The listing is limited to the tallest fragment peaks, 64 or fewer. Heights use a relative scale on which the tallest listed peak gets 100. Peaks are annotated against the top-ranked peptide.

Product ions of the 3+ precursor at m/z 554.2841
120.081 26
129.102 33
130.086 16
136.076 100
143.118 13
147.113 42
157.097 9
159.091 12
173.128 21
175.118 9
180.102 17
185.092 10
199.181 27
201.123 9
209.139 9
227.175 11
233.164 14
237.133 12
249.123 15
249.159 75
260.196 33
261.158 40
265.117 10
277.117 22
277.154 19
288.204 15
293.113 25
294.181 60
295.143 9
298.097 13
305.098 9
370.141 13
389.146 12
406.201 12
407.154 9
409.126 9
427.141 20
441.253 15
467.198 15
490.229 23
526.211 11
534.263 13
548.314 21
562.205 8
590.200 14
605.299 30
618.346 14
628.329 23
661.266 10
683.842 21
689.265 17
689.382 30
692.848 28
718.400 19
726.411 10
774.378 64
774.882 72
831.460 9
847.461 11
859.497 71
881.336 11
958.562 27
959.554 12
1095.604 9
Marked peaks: y1+ (147.113) | y2+ (260.196) | y5+ (618.346) | y6+ (689.382) | y8+ (859.497) | y9+ (958.562) | y10+ (1095.604) | y10++ (548.314) | y11++ (628.329) | y12++ (692.848) | y13++ (774.378) | b2+ (277.154) | b3+ (406.201) | y1-H2O+ (129.102) | y1-NH3+ (130.086) | y12-H2O++ (683.842) | a2+ (249.159) | internal VG (157.097) | internal HV-CO (209.139) | internal HV (237.133) | internal YE-CO (265.117) | internal YE (293.113) | internal C[Carbamidomethyl]H (298.097) | internal EC[Carbamidomethyl]H-H2O (409.126) | internal EC[Carbamidomethyl]H (427.141) | internal EC[Carbamidomethyl]HV (526.211) | internal YEC[Carbamidomethyl]H (590.200) | imm. Y (136.076) | y13++ isotope (774.882)
Matches: {"IYEC[Carbamidomethyl]HVGIATQELK": "99%"}
PTMs: carbamidomethylation on C4 | Calculated monoisotopic mass: 1659.8290 Da | Explained intensity: 59% | Cleavages seen: 10 of 13 | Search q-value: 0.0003 | Protein: 1,4-alpha-glucan branching enzyme (PSYICH_LOCUS12677, A0A9P0GJT3) | Organism: Psylliodes chrysocephalus | Residues the ladder does not order: G7-I8, T10-E12

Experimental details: Origin (species): Psylliodes chrysocephalus. Recorded for this sample: material: whole body, adult females (pool of 4). enzyme=trypsin. MS instrument: Q Exactive | fragmentation: HCD.